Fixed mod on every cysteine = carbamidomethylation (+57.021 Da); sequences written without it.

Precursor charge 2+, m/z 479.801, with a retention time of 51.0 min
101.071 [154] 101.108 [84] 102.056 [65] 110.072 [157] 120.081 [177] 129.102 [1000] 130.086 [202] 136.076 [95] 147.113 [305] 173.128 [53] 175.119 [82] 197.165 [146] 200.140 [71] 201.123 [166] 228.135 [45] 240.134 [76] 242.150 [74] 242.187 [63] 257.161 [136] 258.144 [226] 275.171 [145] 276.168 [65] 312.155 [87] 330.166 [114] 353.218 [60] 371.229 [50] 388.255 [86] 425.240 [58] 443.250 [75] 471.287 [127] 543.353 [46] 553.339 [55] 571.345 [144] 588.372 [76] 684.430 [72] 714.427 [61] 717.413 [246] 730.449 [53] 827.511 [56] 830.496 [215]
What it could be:
1. KLESIIQK, probability 99%
Mods: none; Elemental formula: C43H79N11O13; Calculated mass: 957.5859 Da; Explained intensity: 78%; Bonds covered: 6 of 7; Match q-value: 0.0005; Precursor neutral mass: 957.587 Da
Peak labels:
immonium Q 101.071
a1 101.108
immonium E 102.056
y1-H2O 129.102
y1-NH3 130.086
y1 147.113
int. SI-CO 173.128
int. SI 201.123
int. IQ 242.150
b2 242.187
y2-H2O 257.161
y2-NH3 258.144
y2 275.171
int. LES-H2O 312.155
int. LES 330.166
b3-H2O 353.218
b3 371.229
y3 388.255
int. LESI 443.250
precursor-NH3++ 471.287
a5 543.353
b5-H2O 553.339
b5 571.345
y5 588.372
b6 684.430
y6 717.413
y7 830.496

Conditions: Digestion was done with trypsin. Fragmentation was carried out by HCD, with Q Exactive HF as the instrument.